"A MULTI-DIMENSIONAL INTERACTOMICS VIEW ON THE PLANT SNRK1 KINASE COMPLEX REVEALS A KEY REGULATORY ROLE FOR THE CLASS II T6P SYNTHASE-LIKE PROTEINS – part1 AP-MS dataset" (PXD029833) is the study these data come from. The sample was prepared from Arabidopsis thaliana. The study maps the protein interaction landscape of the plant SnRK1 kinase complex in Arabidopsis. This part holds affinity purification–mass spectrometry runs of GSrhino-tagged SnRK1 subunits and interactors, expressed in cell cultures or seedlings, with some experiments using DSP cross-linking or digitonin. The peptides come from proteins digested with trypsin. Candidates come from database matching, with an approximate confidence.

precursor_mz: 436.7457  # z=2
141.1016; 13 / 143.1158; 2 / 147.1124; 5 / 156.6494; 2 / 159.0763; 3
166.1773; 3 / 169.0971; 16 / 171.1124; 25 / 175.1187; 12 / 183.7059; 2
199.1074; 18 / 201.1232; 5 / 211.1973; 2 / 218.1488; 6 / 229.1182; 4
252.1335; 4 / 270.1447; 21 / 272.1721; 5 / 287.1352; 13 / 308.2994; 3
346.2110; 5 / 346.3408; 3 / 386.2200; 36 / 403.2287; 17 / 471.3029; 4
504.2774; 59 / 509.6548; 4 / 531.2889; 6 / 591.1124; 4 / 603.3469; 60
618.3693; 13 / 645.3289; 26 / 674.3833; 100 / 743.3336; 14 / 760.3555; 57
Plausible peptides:
  TPAVTGQAK	high
Molecular formula: C37H65N11O13
Calculated mass: 871.4763 Da
Precursor error: +0.6 ppm
Neutral mass: 871.477 Da
Specificity: one end was not made by the enzyme
Fragment assignments:
- int PA-CO, 141.1016
- y1, 147.1124
- int TG, 159.0763
- int PA, 169.0971
- a2, 171.1124
- b2, 199.1074
- y2-NH3, 201.1232
- y2, 218.1488
- b3-H2O, 252.1335
- b3, 270.1447
- int TGQ, 287.1352
- y3, 346.2110
- y8++, 386.2200
- y4, 403.2287
- y5, 504.2774
- y6, 603.3469
- y7, 674.3833